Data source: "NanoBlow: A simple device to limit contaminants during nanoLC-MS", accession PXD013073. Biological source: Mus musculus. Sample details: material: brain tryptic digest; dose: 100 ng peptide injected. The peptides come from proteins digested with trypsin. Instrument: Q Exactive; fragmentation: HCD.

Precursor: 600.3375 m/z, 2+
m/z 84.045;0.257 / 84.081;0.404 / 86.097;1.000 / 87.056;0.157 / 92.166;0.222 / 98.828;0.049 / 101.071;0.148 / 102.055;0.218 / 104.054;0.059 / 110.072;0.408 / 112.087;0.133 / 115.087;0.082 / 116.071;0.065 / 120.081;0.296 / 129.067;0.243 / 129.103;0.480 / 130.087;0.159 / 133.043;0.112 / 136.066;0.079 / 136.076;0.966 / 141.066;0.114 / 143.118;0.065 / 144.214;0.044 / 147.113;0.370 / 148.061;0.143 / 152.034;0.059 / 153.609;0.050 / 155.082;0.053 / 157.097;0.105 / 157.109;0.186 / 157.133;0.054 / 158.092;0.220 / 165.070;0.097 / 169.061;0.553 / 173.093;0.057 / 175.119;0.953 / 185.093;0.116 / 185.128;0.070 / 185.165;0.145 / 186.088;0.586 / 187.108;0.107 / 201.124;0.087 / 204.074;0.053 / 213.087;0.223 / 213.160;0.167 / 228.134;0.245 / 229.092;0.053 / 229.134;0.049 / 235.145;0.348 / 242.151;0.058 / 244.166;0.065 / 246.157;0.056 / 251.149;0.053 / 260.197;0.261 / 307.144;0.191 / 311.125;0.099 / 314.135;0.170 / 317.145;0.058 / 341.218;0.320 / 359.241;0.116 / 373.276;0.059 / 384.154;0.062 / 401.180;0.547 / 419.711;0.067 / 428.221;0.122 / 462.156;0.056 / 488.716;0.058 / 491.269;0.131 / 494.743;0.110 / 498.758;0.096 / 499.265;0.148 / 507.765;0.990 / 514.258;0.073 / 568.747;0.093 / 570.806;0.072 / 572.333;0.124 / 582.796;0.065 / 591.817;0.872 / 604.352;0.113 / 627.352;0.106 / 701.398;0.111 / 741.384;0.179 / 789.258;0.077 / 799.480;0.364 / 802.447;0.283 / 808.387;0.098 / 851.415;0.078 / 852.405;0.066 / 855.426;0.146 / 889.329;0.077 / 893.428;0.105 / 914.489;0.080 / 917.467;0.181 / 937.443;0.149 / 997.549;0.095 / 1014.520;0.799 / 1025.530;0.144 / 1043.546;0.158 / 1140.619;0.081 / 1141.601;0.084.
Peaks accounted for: y1 +R 175.119, y2 +A 246.157, y7 799.480, y8 +D 914.489, y9 +E 1043.546, b3 +RED 401.180, b4 +L 514.258, b5 +L 627.352, b6 +N 741.384, b7 +N 855.426, b7²⁺ 428.221, b9 +VA 1025.530, y1-H2O 157.109, y1-NH3 158.092, y2-NH3 229.134, b3-NH3 384.154, b7-NH3²⁺ 419.711, precursor-NH3²⁺ 591.817, int(LLN) 341.218, imm. E-H2O 84.045, imm. L/I 86.097, imm. N 87.056, imm. E 102.055, imm. R-NH3 112.087
Top candidate: REDLLNNVAR, probability 0.90
Mods: none
Chemical formula: C49H86N18O17
Calculated monoisotopic mass: 1198.6418 Da
Precursor mass error: +15.5 ppm
Cleavages seen: 9 of 9
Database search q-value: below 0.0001
Measured neutral mass: 1198.660 Da